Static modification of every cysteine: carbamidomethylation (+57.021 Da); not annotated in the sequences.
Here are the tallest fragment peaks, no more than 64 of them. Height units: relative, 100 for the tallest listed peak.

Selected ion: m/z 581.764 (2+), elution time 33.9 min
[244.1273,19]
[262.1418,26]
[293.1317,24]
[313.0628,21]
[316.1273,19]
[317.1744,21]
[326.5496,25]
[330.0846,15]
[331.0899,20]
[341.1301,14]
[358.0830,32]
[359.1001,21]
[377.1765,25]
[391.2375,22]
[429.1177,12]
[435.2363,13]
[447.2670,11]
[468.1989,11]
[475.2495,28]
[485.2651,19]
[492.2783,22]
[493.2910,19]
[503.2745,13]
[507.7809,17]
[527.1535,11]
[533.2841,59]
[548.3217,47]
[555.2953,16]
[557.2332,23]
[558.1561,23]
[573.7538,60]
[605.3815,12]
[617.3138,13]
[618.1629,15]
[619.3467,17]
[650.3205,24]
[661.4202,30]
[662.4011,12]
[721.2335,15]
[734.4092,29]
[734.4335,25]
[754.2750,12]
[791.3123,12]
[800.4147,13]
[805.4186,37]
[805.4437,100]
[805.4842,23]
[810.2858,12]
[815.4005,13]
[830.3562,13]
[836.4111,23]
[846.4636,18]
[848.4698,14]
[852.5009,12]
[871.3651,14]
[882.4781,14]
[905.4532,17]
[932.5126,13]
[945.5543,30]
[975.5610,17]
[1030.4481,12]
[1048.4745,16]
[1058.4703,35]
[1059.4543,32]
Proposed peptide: NY(+79.97)AELTIMK [99%]
Mods: phosphorylation on Y2
Elemental formula: C48H80N11O18PS
Calculated mass: 1161.5141 Da
Explained intensity: 23%
Cleavages seen: 6 of 8
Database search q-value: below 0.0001
Neutral mass: 1161.513 Da
Peak labels: y7+ at 805.44, b2+ at 358.08, y6+ at 734.41, y4-NH3+ at 475.25, b4+ at 558.16, y4+ at 492.28, y3+ at 391.24, y8+ at 1048.47, a2+ at 330.08, b3+ at 429.12, y8-H2O+ at 1030.45, b6-H2O+ at 754.28

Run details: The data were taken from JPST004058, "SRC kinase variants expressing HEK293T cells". The sample derives from Homo sapiens. Sample conditions: strain: HEK293T; material: cell lysate; extract: TiO2 phosphopeptide enrichment. The enzyme used for digestion was trypsin.